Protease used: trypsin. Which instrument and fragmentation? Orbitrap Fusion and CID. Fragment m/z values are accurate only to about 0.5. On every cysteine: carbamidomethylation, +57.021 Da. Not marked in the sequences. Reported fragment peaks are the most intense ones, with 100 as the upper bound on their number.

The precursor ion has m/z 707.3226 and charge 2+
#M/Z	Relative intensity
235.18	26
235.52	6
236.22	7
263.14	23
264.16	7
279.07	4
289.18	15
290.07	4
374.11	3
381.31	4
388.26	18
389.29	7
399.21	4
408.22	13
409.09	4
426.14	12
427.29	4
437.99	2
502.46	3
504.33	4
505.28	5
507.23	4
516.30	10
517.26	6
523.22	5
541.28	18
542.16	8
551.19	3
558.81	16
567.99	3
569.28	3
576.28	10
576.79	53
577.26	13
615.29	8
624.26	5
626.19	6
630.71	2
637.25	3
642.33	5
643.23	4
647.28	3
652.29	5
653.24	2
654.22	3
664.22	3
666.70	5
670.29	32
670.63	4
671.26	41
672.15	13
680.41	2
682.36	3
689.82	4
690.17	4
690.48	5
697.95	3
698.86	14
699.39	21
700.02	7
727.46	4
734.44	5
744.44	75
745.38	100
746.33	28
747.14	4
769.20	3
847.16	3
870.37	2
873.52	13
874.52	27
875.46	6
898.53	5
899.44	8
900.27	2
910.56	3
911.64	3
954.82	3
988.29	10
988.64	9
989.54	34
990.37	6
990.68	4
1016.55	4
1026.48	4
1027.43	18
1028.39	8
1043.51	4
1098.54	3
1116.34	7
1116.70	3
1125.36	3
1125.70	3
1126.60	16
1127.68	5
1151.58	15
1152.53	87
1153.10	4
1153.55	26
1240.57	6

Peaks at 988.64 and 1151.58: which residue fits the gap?
The observed gap, 162.94, agrees with the residue mass of tyrosine (Y), 163.06.

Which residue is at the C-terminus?
Arginine (R).

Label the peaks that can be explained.
289.18 -> y2 +NR, 388.26 -> y3 +V, 516.30 -> y4 +Q, 647.28 -> y5 +M, 744.44 -> y6 +P, 873.52 -> y7 +E, 988.64 -> y8 +D, 1151.58 -> y9 +Y, 576.28 -> y9(2+), 263.14 -> b2 +YV, 426.14 -> b3 +Y, 541.28 -> b4 +D, 670.29 -> b5 +E, 898.53 -> b7 +PM, 1026.48 -> b8 +Q, 727.46 -> y6-NH3, 408.22 -> b3-H2O, 523.22 -> b4-H2O, 652.29 -> b5-H2O, 235.18 -> a2, 642.33 -> a5, 870.37 -> a7, 389.29 -> y3 isotope, 409.09 -> b3-H2O isotope, 427.29 -> b3 isotope, 542.16 -> b4 isotope, 653.24 -> b5-H2O isotope

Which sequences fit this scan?
YVYDEPMQVNR [near certain, 99%]